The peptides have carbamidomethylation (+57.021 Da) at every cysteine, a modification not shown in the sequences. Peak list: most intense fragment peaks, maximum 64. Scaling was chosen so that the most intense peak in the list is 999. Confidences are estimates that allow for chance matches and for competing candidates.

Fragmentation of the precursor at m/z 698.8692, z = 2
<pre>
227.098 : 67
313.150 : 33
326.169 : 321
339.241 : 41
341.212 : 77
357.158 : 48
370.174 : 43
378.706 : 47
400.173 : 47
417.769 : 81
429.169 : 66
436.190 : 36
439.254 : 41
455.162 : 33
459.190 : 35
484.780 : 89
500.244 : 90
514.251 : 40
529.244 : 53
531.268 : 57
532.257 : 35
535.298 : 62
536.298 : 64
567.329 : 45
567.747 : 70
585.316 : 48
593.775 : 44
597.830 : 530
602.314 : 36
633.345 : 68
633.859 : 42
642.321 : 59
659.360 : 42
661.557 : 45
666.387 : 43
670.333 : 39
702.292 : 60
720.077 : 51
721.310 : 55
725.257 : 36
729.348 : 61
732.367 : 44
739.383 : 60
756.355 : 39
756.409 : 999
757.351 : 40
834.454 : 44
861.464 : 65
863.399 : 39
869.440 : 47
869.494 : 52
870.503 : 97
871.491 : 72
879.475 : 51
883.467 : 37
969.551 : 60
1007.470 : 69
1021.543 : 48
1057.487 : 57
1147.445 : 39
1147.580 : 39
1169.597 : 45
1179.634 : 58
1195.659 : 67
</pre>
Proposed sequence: MAPEVLPKPQMR
Certainty: secure
Modifications: none; Elemental formula: C61H105N17O16S2; Theoretical neutral mass: 1395.7367 Da; Error: -9.2 ppm; Matched intensity: 49%; Cleavages seen: 7 of 11; Stretches of unproven order: P3-E4, P9-R12
Peak annotations:
int(PEV): 326.17
y6^2: 378.71
b4: 429.17
y8^2: 484.78
y4: 531.27
int(PEVLP): 536.30
y10^2: 597.83
y11^2: 633.35
y5-NH3: 642.32
y5: 659.36
y6-NH3: 739.38
y6: 756.41
y7: 869.49

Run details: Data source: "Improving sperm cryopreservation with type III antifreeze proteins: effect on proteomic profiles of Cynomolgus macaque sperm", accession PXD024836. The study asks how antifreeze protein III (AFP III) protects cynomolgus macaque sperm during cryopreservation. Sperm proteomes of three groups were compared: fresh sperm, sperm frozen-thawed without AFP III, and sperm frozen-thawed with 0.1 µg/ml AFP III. The peptides result from digestion with trypsin. Run on timsTOF Pro.